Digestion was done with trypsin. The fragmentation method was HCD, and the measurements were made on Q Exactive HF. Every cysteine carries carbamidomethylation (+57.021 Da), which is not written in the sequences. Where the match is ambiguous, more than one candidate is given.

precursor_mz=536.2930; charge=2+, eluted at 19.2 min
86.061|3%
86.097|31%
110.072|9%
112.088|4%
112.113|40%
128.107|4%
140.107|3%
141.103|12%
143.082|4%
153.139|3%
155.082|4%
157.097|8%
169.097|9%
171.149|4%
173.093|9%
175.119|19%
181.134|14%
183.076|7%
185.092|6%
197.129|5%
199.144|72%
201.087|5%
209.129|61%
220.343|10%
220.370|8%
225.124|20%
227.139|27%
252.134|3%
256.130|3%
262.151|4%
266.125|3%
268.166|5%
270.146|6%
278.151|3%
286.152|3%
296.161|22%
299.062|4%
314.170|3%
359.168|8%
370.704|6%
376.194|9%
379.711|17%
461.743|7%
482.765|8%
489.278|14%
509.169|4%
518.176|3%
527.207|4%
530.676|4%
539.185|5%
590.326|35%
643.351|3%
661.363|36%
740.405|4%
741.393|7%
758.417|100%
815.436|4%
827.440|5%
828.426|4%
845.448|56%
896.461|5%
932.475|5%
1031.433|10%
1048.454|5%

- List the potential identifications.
  1. (+26)-LSSPATLNSR | 0.85
2. none of these | 0.15

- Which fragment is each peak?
  86.097 → imm. L/I
112.088 → imm. R-NH3
112.113 → a1
140.107 → b1
141.103 → PA-CO internal
155.082 → AT-H2O internal
157.097 → SP-CO internal
169.097 → PA internal
173.093 → AT internal
175.119 → y1
185.092 → SP internal
199.144 → a2
209.129 → b2-H2O
227.139 → b2
252.134 → PAT-H2O internal
256.130 → SPA internal
262.151 → y2
270.146 → PAT internal
296.161 → b3-H2O
314.170 → b3
359.168 → y3-NH3
370.704 → y7-H2O++
376.194 → y3
379.711 → y7++
489.278 → y4
590.326 → y5
643.351 → y6-H2O
661.363 → y6
740.405 → y7-H2O
741.393 → y7-NH3
758.417 → y7
827.440 → y8-H2O
828.426 → y8-NH3
845.448 → y8
932.475 → y9

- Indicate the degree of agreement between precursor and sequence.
  The theoretical m/z is 536.2933, which gives an error of -0.5 ppm.

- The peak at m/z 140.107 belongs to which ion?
  Ion b1 is the peak at m/z 140.107: the first residue (L), charge 1+.

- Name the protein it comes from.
  Trypsin (P00761, Sus scrofa), residues 98 to 107.

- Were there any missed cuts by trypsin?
  No missed sites.